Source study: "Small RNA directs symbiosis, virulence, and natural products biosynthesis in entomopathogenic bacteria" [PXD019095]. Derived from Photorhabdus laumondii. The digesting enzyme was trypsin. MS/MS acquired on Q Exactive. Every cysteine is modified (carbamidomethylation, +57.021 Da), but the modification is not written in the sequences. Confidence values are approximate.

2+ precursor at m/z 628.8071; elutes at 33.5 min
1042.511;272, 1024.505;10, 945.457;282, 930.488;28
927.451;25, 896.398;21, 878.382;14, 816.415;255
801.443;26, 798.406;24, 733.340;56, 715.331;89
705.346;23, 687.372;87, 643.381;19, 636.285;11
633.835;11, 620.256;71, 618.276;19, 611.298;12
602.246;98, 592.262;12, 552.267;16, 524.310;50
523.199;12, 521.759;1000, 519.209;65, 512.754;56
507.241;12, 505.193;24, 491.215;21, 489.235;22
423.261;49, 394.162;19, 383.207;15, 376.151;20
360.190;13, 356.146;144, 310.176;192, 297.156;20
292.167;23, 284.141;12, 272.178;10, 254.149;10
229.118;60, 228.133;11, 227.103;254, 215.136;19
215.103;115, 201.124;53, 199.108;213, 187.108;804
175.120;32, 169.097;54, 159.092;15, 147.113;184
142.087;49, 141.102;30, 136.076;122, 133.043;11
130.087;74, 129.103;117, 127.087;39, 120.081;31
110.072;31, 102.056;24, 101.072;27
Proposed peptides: {"DVPEEYTIYK": "almost certain"}
Modifications: none
Calculated mass: 1255.5972 Da
Share of listed intensity explained: 82%
Bonds covered: 8 of 9
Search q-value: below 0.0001
Source protein: serine-type D-Ala-D-Ala carboxypeptidase (dacA, A0A6L9JNS6)
Position in protein: 204-213
Species: Photorhabdus laumondii
Precursor neutral mass: 1255.600 Da
Assignments: immonium E (102.056) | y1-H2O (129.103) | y1-NH3 (130.087) | immonium Y (136.076) | y1 (147.113) | a2 (187.108) | internal PE-CO (199.108) | b2 (215.103) | internal TI (215.136) | internal PE (227.103) | y2-H2O (292.167) | y2 (310.176) | internal PEE (356.146) | internal EYT-H2O (376.151) | internal EYT (394.162) | y3 (423.261) | internal EYTI (507.241) | y8-H2O++ (512.754) | internal PEEY (519.209) | y8++ (521.759) | internal EEYT (523.199) | y4 (524.310) | internal PEEYT (620.256) | y5 (687.372) | internal PEEYTI (733.340) | y6-H2O (798.406) | y6 (816.415) | y7-H2O (927.451) | y7 (945.457) | y8-H2O (1024.505) | y8 (1042.511)